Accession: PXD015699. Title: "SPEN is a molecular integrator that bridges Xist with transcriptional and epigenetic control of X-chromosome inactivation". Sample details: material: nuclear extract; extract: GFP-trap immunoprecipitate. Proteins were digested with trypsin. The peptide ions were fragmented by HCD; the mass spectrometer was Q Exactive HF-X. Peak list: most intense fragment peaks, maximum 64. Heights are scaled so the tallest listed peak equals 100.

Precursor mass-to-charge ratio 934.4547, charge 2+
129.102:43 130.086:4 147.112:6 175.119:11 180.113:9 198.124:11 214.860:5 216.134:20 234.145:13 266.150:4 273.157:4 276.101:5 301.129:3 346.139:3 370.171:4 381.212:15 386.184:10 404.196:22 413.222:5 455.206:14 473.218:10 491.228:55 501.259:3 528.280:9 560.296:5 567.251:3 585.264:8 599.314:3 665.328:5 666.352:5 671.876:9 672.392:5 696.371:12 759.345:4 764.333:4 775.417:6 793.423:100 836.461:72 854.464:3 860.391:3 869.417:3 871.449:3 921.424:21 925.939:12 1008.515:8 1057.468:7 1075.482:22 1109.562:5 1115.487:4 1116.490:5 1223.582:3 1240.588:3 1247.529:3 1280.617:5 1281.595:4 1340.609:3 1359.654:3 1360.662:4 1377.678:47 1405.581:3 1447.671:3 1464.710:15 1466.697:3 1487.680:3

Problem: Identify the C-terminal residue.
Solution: K = lysine.

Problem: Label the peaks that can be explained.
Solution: 147.112 [y1 +K] | 234.145 [y2 +S] | 381.212 [y3 +F] | 528.280 [y4 +F] | 599.314 [y5 +A] | 696.371 [y6 +P] | 793.423 [y7 +P] | 1008.515 [y9 +SQ] | 1109.562 [y10 +T] | 1280.617 [y12 +GN] | 1377.678 [y13 +P] | 1464.710 [y14 +S] | 276.101 [b3 +MGS] | 404.196 [b4 +K] | 491.228 [b5 +S] | 759.345 [b8 +PGN] | 860.391 [b9 +T] | 1075.482 [b11 +SQ] | 1487.680 [b15] | 129.102 [y1-H2O] | 130.086 [y1-NH3] | 216.134 [y2-H2O] | 775.417 [y7-H2O] | 1359.654 [y13-H2O] | 1360.662 [y13-NH3] | 1447.671 [y14-NH3] | 386.184 [b4-H2O] | 473.218 [b5-H2O] | 1057.468 [b11-H2O] | 925.939 [parent-NH3 2+] | 266.150 [int PPA] | 273.157 [int GSK] | 370.171 [int PGNT] | 585.264 [int PGNTSQ]

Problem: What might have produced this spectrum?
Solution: MGSKSPGNTSQPPAFFSK
Probability: 99%
Other possibilities: nothing close

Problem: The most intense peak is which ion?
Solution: The m/z 793.423 peak is y7, meaning the last 7 residues (PPAFFSK), charge 1+.

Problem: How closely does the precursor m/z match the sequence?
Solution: The calculated value is m/z 934.4540, and the resulting error is +0.8 ppm.

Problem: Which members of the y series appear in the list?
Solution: y1, y2, y3, y4, y5, y6, y7, y9, y10, y12, y13 and y14.